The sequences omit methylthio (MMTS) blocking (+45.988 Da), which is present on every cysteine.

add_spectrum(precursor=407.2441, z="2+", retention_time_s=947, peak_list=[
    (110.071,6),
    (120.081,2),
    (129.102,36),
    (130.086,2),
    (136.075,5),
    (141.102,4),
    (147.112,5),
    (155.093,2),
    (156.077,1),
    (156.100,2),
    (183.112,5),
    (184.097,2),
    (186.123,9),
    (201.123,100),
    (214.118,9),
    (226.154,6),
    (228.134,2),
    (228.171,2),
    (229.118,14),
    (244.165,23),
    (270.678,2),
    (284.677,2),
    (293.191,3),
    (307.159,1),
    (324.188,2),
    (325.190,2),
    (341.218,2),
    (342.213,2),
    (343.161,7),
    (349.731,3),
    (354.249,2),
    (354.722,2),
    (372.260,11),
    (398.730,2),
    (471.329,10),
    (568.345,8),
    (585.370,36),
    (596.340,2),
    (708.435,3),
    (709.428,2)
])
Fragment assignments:
147.112	y1 +K
244.165	y2 +P
372.260	y3 +K
471.329	y4 +V
585.370	y5 +N
293.191	y5(2+)
349.731	y6(2+) +L
229.118	b2 +DL
343.161	b3 +N
129.102	y1-18
130.086	y1-17
226.154	y2-18
354.249	y3-18
568.345	y5-17
284.677	y5-17(2+)
341.218	y6-17(2+)
325.190	b6-18(2+)
201.123	a2
398.730	precursor-17(2+)
186.123	int NV-28
214.118	int NV
228.134	int LN
228.171	int VK
342.213	int NVK
Top hit: DLNVKPK
Confidence: 0.99
Monoisotopic mass: 812.4756 Da
Precursor error: -2.4 ppm
Bond coverage: 6 of 6
Protein: LINE-1 retrotransposable element ORF2 protein (O00370)
Measured neutral mass: 812.474 Da

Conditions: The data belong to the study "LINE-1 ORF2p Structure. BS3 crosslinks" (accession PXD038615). The sample is from Homo sapiens. Purified recombinant human LINE-1 ORF2p was cross-linked with the reagent BS3 to obtain distance restraints for structural modelling. Full-length ORF2p was cross-linked at different BS3 amounts or times. Recorded for this sample: material: purified full-length ORF2p protein; treatment: BS3 cross-linker. The peptides come from proteins digested with trypsin. Data were collected with HCD fragmentation on Orbitrap Exploris 480.